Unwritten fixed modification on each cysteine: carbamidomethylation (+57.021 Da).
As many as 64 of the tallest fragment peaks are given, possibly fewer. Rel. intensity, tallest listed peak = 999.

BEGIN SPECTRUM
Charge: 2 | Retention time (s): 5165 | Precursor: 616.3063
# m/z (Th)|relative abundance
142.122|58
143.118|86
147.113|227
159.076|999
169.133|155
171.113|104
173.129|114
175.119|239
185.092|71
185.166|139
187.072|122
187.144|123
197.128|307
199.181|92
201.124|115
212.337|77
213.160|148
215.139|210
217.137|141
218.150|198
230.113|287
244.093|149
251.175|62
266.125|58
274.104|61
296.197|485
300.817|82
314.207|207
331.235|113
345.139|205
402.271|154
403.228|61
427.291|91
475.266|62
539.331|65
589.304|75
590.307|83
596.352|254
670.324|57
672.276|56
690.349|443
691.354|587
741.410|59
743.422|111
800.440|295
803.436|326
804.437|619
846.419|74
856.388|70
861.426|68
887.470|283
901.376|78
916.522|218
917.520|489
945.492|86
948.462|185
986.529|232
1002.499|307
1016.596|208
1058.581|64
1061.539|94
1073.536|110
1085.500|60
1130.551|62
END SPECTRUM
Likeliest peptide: TGADSGFGHALAK (prob. 99%)
Modified residues: none
Calculated monoisotopic mass: 1230.5993 Da
Explained intensity: 38%
Bond coverage: 12 of 12
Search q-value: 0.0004
Cleavage: one end was not made by the enzyme
Residues the ladder does not order: none
Peak labels: 147.113 y(1)+ | 159.076 b(2)+ | 201.124 y(2)-NH3+ | 218.150 y(2)+ | 230.113 b(3)+ | 244.093 internal GAD | 266.125 internal GHA | 274.104 internal ADS | 314.207 y(3)-NH3+ | 331.235 y(3)+ | 345.139 b(4)+ | 402.271 y(4)+ | 539.331 y(5)+ | 596.352 y(6)+ | 743.422 y(7)+ | 800.440 y(8)+ | 887.470 y(9)+ | 901.376 b(10)+ | 1002.499 y(10)+ | 1073.536 y(11)+ | 1085.500 b(12)+ | 1130.551 y(12)+

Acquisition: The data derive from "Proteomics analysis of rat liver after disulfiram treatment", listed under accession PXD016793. The sample was taken from Rattus norvegicus. Conditions of this sample: strain: Sprague-Dawley; material: liver; treatment: none (standard diet alone); dose: 0 mg/kg body weight; medium: standard diet; time: 12 weeks. For digestion, trypsin was used. Fragment spectra were generated by HCD and measured on Q Exactive.